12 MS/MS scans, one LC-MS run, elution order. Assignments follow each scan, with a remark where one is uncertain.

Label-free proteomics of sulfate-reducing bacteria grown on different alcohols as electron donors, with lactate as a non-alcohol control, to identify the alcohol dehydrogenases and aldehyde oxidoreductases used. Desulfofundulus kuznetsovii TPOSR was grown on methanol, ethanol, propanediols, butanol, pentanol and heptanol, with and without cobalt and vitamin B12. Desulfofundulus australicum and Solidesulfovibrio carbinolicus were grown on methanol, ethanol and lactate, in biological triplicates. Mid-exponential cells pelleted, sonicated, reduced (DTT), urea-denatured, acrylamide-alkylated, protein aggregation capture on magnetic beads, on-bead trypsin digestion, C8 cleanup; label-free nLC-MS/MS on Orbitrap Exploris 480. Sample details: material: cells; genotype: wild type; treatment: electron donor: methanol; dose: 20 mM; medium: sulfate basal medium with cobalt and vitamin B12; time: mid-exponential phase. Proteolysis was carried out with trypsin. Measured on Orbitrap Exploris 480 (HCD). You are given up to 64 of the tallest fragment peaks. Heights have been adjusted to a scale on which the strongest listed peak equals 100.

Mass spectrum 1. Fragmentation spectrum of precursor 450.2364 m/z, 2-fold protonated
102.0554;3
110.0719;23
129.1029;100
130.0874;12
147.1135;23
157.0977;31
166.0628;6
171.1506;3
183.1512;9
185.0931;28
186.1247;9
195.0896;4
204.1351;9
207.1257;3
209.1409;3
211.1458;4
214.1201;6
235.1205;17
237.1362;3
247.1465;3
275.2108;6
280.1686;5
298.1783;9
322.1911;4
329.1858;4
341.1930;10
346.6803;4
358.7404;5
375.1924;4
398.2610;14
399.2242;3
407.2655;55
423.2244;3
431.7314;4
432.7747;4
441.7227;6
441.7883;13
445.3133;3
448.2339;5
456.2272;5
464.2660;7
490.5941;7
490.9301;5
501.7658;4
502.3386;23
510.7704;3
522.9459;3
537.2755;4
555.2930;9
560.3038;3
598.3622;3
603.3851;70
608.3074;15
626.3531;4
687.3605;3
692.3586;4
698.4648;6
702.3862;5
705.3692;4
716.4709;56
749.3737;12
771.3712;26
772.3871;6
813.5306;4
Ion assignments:
147.1135  y1 +K
423.2244  y3 +FE
608.3074  y5 +AN
771.3712  y6 +Y
129.1029  y1-H2O
130.0874  y1-NH3
441.7227  precursor-NH3^2+
102.0554  immonium E
Top candidate: KYANFEK
Probability: 0.90
Not ruled out: nothing close
Mods: none
Elemental formula: C42H62N10O12
Theoretical neutral mass: 898.4549 Da
Mass error: +3.8 ppm
Probably mixed in: TKPHVNVGTIGHVDHGK/4 at m/z 449.75, with y2 204.1351, y3 341.1930, b4 464.2660, y5 555.2930, y7 749.3737

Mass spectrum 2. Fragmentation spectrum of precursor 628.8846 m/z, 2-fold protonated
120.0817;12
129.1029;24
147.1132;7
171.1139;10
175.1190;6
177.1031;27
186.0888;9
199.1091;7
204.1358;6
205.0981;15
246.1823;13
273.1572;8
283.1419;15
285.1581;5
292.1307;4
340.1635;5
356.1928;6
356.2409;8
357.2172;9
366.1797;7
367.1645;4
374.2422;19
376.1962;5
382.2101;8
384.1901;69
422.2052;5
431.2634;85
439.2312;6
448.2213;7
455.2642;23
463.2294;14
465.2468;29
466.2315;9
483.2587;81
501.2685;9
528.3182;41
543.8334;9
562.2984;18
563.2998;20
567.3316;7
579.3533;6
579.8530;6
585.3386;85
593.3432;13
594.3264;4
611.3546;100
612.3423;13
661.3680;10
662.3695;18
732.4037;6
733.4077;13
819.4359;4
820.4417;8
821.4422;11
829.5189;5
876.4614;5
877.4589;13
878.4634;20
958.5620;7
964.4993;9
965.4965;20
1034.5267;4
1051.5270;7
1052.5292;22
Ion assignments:
147.1132  y1 +K
204.1358  y2 +G
829.5189  y8
958.5620  y9 +E
543.8334  y10^2+ +K
579.3533  y11^2+ +A
171.1139  b2 +VA
129.1029  y1-H2O
579.8530  y11^2+ 13C
Top candidate: VAKEDLGKVIGK
Probability: 0.90
Not ruled out: nothing close
Mods: none
Elemental formula: C56H101N15O17
Theoretical neutral mass: 1255.7500 Da
Mass error: +3.7 ppm

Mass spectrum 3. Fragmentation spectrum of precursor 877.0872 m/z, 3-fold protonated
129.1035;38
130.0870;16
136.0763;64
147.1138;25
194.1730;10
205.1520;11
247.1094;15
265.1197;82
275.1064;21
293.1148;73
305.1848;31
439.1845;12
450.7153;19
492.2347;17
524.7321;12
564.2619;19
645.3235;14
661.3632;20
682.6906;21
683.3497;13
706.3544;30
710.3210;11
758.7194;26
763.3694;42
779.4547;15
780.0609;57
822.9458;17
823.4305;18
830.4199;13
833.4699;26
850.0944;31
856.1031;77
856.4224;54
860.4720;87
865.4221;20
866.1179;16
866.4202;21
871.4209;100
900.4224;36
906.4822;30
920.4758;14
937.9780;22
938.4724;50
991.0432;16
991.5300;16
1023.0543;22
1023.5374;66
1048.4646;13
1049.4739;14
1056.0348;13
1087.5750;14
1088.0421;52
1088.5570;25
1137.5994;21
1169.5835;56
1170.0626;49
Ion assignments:
147.1138  y1 +K
305.1848  y3 +SA
564.2619  y6 +SGD
763.3694  y9 +GAA
900.4224  y10 +H
450.7153  y10^2+
937.9780  y18^2+
293.1148  b2 +EY
865.4221  b14^2+
129.1035  y1-H2O
130.0870  y1-NH3
275.1064  b2-H2O
856.4224  b14-H2O^2+
265.1197  a2
871.4209  precursor-NH3^3+
136.0763  immonium Y
938.4724  y18^2+ 13C
Top candidate: EYYEGLTEKVEIKM[+15.9949]HGAASGDSAK
Probability: 0.90
Not ruled out: nothing close
Mods: oxidation on M14
Elemental formula: C113H177N29O41S
Theoretical neutral mass: 2628.2377 Da
Mass error: +0.8 ppm

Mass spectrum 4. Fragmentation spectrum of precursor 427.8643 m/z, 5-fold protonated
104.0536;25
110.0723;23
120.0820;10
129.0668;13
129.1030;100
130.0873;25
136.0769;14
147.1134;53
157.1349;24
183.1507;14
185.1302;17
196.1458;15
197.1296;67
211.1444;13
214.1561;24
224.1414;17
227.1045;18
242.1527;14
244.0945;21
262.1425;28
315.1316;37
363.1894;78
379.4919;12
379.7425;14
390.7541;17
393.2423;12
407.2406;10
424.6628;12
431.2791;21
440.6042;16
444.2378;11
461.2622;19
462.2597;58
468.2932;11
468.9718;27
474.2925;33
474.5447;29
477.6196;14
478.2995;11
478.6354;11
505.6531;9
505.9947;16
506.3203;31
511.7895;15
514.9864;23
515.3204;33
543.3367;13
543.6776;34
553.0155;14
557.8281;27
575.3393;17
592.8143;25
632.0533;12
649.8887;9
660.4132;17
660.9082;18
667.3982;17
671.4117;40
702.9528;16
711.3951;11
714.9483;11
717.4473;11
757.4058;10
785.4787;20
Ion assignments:
147.1134  y1 +K
262.1425  y2 +D
363.1894  y3 +T
462.2597  y4 +V
575.3393  y5 +I
785.4787  y7 +PL
393.2423  y7^2+
557.8281  y11^2+
649.8887  y13^2+ +AL
632.0533  y18^3+
242.1527  b2 +QI
129.1030  y1-H2O
130.0873  y1-NH3
224.1414  b2-H2O
667.3982  b13-NH3^2+
214.1561  a2
Top candidate: QIPEKIKALGGSKPLIVTDK
Probability: 0.90
Not ruled out: nothing close
Mods: none
Elemental formula: C97H171N25O28
Theoretical neutral mass: 2134.2725 Da
Mass error: +5.9 ppm

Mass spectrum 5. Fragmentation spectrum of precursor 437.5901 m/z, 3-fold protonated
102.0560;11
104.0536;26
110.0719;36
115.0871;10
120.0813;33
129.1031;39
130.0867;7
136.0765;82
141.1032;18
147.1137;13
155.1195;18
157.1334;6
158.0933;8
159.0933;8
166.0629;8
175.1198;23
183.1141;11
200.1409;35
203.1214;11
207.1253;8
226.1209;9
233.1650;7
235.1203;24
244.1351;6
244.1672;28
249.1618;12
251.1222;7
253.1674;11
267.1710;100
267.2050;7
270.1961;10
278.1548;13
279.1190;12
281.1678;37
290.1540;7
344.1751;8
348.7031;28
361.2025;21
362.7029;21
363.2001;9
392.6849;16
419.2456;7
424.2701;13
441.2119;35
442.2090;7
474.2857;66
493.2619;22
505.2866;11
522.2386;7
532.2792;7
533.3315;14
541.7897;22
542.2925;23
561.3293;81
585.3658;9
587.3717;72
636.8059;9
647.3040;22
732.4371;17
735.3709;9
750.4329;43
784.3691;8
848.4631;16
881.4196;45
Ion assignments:
175.1198  y1 +R
361.2025  y2 +W
474.2857  y3 +L
587.3717  y4 +L
750.4329  y5 +Y
270.1961  b2 +LR
424.2701  b4 +PG
561.3293  b5 +H
281.1678  b5^2+
362.7029  b6^2+ +Y
419.2456  b7^2+ +L
158.0933  y1-NH3
344.1751  y2-NH3
253.1674  b2-NH3
533.3315  a5
110.0719  immonium H
136.0765  immonium Y
159.0933  immonium W
Top candidate: LRPGHYLLWR
Probability: 0.99
Not ruled out: nothing close
Mods: none
Elemental formula: C63H95N19O12
Theoretical neutral mass: 1309.7408 Da
Mass error: +5.9 ppm
Probably mixed in: VMDKFMIPHDDIER/4 at m/z 437.22, with y4 532.2792, y5 647.3040, y6 784.3691, y7 881.4196

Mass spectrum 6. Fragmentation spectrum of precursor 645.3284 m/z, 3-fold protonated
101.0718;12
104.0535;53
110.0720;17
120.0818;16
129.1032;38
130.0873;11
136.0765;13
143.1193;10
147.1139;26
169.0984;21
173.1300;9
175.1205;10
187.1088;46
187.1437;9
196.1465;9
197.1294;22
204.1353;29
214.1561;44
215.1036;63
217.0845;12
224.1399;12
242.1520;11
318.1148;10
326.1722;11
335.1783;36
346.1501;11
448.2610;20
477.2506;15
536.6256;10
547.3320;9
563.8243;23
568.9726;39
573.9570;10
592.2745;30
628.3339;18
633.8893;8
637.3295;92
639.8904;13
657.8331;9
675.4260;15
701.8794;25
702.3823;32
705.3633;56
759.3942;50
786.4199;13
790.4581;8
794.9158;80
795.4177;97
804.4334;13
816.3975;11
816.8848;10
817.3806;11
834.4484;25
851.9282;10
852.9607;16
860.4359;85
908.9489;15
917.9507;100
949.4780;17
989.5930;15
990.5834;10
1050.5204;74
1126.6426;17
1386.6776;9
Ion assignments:
147.1139  y1 +K
204.1353  y2 +G
335.1783  y3 +M
448.2610  y4 +L
547.3320  y5 +V
675.4260  y6 +K
790.4581  y7 +D
989.5930  y9 +AK
1126.6426  y10 +H
563.8243  y10^2+
701.8794  y12^2+ +FE
759.3942  y13^2+ +D
794.9158  y14^2+ +A
860.4359  y15^2+ +M
573.9570  y15^3+
917.9507  y16^2+ +D
215.1036  b2 +VD
346.1501  b3 +M
129.1032  y1-H2O
130.0873  y1-NH3
851.9282  y15-NH3^2+
908.9489  y16-H2O^2+
187.1088  a2
318.1148  int. DMA
104.0535  immonium M
110.0720  immonium H
120.0818  immonium F
702.3823  y12^2+ 13C
795.4177  y14^2+ 13C
Top candidate: VDMADFEHAKDKVLMGK
Probability: 0.99
Not ruled out: nothing close
Mods: none
Elemental formula: C84H136N22O26S2
Theoretical neutral mass: 1932.9438 Da
Mass error: +10.1 ppm

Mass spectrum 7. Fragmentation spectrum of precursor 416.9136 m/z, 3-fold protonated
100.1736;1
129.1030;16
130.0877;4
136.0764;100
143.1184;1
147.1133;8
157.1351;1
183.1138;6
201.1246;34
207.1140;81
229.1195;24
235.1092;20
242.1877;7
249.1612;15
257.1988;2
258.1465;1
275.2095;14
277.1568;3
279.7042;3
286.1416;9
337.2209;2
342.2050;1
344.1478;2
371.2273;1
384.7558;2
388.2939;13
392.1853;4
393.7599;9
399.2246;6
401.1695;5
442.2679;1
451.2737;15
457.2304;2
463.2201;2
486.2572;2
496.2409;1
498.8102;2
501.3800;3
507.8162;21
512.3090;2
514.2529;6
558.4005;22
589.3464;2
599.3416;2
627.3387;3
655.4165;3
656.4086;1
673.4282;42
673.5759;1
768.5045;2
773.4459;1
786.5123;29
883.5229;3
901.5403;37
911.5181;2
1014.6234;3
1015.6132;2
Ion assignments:
147.1133  y1 +K
275.2095  y2 +K
388.2939  y3 +I
501.3800  y4 +I
558.4005  y5 +G
279.7042  y5^2+
673.4282  y6 +D
337.2209  y6^2+
786.5123  y7 +I
393.7599  y7^2+
901.5403  y8 +D
451.2737  y8^2+
1014.6234  y9 +L
507.8162  y9^2+
589.3464  y10^2+ +Y
235.1092  b2 +AY
463.2201  b4 +LD
129.1030  y1-H2O
130.0877  y1-NH3
257.1988  y2-H2O
655.4165  y6-H2O
768.5045  y7-H2O
384.7558  y7-H2O^2+
883.5229  y8-H2O
442.2679  y8-H2O^2+
498.8102  y9-H2O^2+
207.1140  a2
201.1246  int. LD-CO
229.1195  int. LD
242.1877  int. IK
249.1612  int. YL-CO
277.1568  int. YL
286.1416  int. IDG
342.2050  int. LDI
344.1478  int. DID
392.1853  int. YLD
399.2246  int. IDGI
401.1695  int. DIDG
457.2304  int. LDID
136.0764  immonium Y
Top candidate: AYLDIDGIIKK
Probability: 0.99
Not ruled out: nothing close
Mods: none
Elemental formula: C58H97N13O17
Theoretical neutral mass: 1247.7125 Da
Mass error: +5.1 ppm

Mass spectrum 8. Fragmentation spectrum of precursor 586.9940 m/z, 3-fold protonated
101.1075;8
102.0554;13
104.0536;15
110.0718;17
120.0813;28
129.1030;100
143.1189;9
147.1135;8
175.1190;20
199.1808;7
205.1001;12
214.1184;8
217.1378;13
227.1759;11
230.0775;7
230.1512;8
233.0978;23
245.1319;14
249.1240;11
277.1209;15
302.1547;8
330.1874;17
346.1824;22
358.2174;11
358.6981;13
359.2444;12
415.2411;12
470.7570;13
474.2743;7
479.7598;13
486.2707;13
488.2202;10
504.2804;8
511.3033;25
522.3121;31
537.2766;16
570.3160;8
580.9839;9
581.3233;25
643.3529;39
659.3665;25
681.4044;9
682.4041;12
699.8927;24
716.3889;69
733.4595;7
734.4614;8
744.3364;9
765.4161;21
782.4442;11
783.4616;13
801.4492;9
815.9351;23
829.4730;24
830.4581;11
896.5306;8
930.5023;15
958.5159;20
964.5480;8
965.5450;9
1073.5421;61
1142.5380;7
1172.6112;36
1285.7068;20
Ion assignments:
175.1190  y1 +R
359.2444  y3 +AL
522.3121  y4 +Y
659.3665  y5 +H
330.1874  y5^2+
716.3889  y6 +G
358.6981  y6^2+
829.4730  y7 +L
415.2411  y7^2+
958.5159  y8 +E
479.7598  y8^2+
1073.5421  y9 +D
537.2766  y9^2+
1172.6112  y10 +V
1285.7068  y11 +L
643.3529  y11^2+
699.8927  y12^2+ +I
765.4161  y13^2+ +M
815.9351  y14^2+ +T
230.1512  b2 +KT
474.2743  b4 +MI
801.4492  b7 +LVD
930.5023  b8 +E
470.7570  y8-H2O^2+
101.1075  a1
580.9839  precursor-H2O^3+
581.3233  precursor-NH3^3+
199.1808  int. IL-CO
205.1001  int. TM-CO
217.1378  int. MI-CO
227.1759  int. IL
233.0978  int. TM
245.1319  int. MI
346.1824  int. TMI
358.2174  int. MIL
102.0554  immonium E
104.0536  immonium M
110.0718  immonium H
Top candidate: KTMILVDELGHYALR
Probability: 0.99
Not ruled out: nothing close
Mods: none
Elemental formula: C79H131N21O22S
Theoretical neutral mass: 1757.9498 Da
Mass error: +5.9 ppm

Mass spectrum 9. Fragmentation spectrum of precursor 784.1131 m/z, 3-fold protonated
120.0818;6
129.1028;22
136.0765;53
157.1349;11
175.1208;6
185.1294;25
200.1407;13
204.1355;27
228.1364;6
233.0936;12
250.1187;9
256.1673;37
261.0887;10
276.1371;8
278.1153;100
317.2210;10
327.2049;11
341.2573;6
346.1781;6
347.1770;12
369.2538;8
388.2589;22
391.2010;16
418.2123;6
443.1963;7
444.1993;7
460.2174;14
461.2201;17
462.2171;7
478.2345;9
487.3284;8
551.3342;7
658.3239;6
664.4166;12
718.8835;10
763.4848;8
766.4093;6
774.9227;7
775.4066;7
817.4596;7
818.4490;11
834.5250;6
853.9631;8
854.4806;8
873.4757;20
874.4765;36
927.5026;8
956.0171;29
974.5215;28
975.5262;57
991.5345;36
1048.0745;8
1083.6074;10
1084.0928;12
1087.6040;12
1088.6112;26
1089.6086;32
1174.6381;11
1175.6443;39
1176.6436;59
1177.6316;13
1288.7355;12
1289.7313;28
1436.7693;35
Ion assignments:
175.1208  y1 +R
551.3342  y4 +TFK
664.4166  y5 +L
763.4848  y6 +V
834.5250  y7 +A
1436.7693  y12
718.8835  y12^2+
818.4490  y14^2+ +AK
853.9631  y15^2+ +A
927.5026  y16^2+ +F
956.0171  y17^2+ +G
991.5345  y18^2+ +A
1048.0745  y19^2+ +L
1083.6074  y20^2+ +A
185.1294  b2 +LA
256.1673  b3 +A
369.2538  b4 +L
1088.6112  b21^2+
157.1349  a2
341.2573  a4
276.1371  int. AGF
327.2049  int. AALA
120.0818  immonium F
Top candidate: LAALAGFAAKPDFDQAVLTFKR
Probability: 0.90
Not ruled out: nothing close
Mods: none
Elemental formula: C110H172N28O29
Theoretical neutral mass: 2349.2845 Da
Mass error: +14.0 ppm
Probably mixed in: YNLSLTGDDVVALGK/2 at m/z 782.92, with y2 204.1355, b2 278.1153, y3 317.2210, y4 388.2589, b3 391.2010, b4 478.2345, y5 487.3284, y9 873.4757, y10 974.5215, y11 1087.6040, y12 1174.6381

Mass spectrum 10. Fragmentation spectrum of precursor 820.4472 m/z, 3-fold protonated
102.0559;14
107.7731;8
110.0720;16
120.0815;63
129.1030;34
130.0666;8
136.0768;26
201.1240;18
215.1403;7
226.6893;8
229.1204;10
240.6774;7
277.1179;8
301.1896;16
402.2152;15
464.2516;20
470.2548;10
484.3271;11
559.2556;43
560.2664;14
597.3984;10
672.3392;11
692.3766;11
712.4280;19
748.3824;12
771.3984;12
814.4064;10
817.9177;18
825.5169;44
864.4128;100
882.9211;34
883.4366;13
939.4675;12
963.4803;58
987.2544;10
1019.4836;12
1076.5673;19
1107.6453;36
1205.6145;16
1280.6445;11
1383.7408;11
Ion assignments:
301.1896  y3 +GPK
464.2516  y4 +Y
864.4128  y8
963.4803  y9 +V
1076.5673  y10 +L
1205.6145  y11 +E
817.9177  y16^2+
229.1204  b2 +EV
712.4280  b6
825.5169  b7 +I
1107.6453  b11
1383.7408  b13 +FE
692.3766  b13^2+
129.1030  y1-H2O
102.0559  a1
201.1240  a2
277.1179  int. FE
559.2556  int. PAGGFE
120.0815  immonium F
136.0768  immonium Y
Top candidate: EVLKELIPAGGFELVGDEVYGPK
Probability: 0.90
Not ruled out: nothing close
Mods: none
Elemental formula: C114H179N25O35
Theoretical neutral mass: 2458.2995 Da
Mass error: +8.2 ppm

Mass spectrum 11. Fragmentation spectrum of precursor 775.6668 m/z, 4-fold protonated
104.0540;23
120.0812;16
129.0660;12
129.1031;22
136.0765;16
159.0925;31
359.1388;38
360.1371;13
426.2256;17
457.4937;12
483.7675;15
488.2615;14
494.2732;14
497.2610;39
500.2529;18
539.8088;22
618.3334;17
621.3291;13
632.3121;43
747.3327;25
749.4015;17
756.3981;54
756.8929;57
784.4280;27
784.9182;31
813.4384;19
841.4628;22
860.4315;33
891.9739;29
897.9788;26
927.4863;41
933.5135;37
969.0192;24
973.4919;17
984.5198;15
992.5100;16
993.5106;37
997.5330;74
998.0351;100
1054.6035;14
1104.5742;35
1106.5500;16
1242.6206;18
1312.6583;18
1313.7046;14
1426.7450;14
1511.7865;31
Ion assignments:
1104.5742  y10
621.3291  y11^2+ +H
1312.6583  y12 +A
784.4280  y15^2+ +AAL
897.9788  y17^2+ +NL
933.5135  y18^2+ +A
969.0192  y19^2+ +A
997.5330  y20^2+ +G
494.2732  b5
993.5106  b11
497.2610  b11^2+
488.2615  b11-H2O^2+
104.0540  immonium M
998.0351  y20^2+ 13C
Top candidate: AAHTIKGDAGAIGAANLAALAHGAESVLELMR
Probability: 0.90
Not ruled out: nothing close
Mods: none
Elemental formula: C133H223N41O42S
Theoretical neutral mass: 3098.6295 Da
Mass error: +2.8 ppm

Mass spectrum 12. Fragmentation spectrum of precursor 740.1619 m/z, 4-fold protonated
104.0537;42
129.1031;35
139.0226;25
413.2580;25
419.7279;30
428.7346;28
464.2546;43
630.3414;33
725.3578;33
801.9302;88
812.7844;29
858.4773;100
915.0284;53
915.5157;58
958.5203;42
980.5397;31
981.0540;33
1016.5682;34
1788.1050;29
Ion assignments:
630.3414  y5
958.5203  y8 +AEK
801.9302  y14^2+
858.4773  y15^2+ +L
915.0284  y16^2+ +I
980.5397  y17^2+ +M
129.1031  y1-H2O
725.3578  b8-H2O
104.0537  immonium M
Top candidate: SALQNAASIAAMILTTETLVAEKPEKEK
Probability: 0.60
Not ruled out: nothing close